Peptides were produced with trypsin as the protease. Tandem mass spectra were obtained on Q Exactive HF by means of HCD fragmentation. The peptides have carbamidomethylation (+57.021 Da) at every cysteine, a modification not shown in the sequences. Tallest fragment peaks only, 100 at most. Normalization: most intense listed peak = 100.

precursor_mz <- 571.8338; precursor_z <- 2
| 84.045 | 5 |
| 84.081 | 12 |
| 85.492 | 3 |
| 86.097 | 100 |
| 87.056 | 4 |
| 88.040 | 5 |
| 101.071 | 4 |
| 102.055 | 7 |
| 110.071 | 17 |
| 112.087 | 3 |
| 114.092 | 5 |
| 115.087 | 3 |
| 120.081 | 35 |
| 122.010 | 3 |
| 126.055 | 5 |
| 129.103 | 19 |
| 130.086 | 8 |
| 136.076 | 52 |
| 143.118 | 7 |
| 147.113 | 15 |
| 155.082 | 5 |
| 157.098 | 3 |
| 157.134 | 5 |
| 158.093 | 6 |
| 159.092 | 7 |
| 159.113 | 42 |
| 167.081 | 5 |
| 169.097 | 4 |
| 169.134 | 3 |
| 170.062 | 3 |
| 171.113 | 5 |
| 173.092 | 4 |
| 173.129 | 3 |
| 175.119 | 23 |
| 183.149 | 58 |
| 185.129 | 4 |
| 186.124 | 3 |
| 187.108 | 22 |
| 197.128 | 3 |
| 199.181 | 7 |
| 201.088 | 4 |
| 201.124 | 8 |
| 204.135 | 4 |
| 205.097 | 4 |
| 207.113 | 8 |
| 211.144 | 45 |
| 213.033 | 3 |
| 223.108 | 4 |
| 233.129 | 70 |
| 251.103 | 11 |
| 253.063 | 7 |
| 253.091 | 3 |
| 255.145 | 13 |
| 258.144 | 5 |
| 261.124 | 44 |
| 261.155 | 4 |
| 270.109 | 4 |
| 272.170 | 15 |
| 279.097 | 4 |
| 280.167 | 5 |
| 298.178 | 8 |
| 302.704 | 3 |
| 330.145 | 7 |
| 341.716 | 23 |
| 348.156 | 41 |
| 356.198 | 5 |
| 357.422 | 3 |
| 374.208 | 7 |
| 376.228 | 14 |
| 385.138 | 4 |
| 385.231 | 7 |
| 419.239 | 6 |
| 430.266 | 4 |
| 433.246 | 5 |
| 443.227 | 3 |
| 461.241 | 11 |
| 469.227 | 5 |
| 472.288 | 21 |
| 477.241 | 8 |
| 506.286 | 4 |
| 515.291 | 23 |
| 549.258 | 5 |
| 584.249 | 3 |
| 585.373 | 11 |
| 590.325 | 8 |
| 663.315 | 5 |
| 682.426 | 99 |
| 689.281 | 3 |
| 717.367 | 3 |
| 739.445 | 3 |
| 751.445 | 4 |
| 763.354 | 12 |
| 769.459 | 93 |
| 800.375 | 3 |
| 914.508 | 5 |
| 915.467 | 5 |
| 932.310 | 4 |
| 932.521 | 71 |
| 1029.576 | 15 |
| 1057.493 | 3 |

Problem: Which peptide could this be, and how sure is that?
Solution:
#1 LPYSPLSIPR (0.99)

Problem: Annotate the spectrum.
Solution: 86.10 immonium L/I, 682.43 y6, 769.46 y7, 932.52 y8, 233.13 int(PY-CO), 183.15 a2, 136.08 immonium Y, 211.14 b2, 261.12 int(PY), 348.16 int(PYS), 175.12 y1, 515.29 y9++, 341.72 y6++, 472.29 y4, 1029.58 y9, 272.17 y2, 376.23 y7-H2O++, 255.15 y2-NH3, 251.10 int(YS), 585.37 y5, 461.24 b4, 201.12 int(LS), 298.18 int(SPL), 385.23 y7++, 330.15 int(PYS-H2O), 374.21 b3, 158.09 y1-NH3, 356.20 b3-H2O, 433.25 a4, 280.17 int(SPL-H2O), 914.51 y8-H2O, 751.45 y7-H2O, 223.11 int(YS-CO), 506.29 y9-H2O++, 112.09 immonium R-NH3, 173.13 int(LS-CO), 443.23 b4-H2O

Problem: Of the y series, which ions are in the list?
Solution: y1, y2, y4, y5, y6, y7, y8 and y9.

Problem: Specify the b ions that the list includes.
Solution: b2, b3 and b4.

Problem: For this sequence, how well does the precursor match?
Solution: Computed m/z 571.8320, giving +3.1 ppm error.